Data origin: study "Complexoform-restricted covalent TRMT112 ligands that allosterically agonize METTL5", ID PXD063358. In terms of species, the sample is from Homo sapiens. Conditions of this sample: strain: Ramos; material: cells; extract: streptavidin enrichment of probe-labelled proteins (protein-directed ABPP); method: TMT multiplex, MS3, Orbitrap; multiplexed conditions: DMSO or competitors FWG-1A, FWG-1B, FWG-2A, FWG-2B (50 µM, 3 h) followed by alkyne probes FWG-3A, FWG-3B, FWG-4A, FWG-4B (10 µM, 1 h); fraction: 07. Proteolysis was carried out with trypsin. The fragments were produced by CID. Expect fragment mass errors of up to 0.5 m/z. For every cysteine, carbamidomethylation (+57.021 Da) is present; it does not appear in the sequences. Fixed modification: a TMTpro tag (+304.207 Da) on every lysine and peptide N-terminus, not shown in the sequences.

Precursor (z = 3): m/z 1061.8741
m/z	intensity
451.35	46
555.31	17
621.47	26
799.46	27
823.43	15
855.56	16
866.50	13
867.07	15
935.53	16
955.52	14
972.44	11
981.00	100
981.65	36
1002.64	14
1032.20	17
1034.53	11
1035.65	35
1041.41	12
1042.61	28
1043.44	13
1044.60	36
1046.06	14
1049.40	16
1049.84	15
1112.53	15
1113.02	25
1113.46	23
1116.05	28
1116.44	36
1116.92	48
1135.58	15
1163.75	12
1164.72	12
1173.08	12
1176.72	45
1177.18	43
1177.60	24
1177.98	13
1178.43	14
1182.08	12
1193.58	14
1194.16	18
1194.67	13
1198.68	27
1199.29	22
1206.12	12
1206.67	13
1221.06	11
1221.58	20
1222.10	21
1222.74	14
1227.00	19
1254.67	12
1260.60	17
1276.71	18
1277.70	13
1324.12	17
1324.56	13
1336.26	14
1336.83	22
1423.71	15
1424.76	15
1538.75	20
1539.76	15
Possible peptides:
- GCATLQVEIFDPDDLYSGVNFSK (confidence 0.99)
PTMs: only the fixed ones
Formula: C130[13C]14H221N29[15N]4O45S
Mass error: -2.7 ppm
From protein: Rho guanine nucleotide exchange factor 6 (ARHGEF6, Q15052)
Position in protein: 76-98
Organism: Homo sapiens
Order not fixed by the main ion series: G1-Q6, P12-Y16, G18-V19, N20-F21
Fragment annotation: 451.35: y1 | 799.46: y4 | 955.52: y6 | 1042.61: y7 | 823.43: y12^2+ | 935.53: b6 | 1034.53: b7 | 1163.75: b8 | 1276.71: b9 | 1423.71: b10 | 1538.75: b11 | 1193.58: b19^2+ | 1324.12: b21^2+ | 867.07: b13-H2O^2+ | 981.00: b15-H2O^2+ | 1043.44: y7 iso1 | 1277.70: b9 iso1 | 1424.76: b10 iso1 | 1539.76: b11 iso1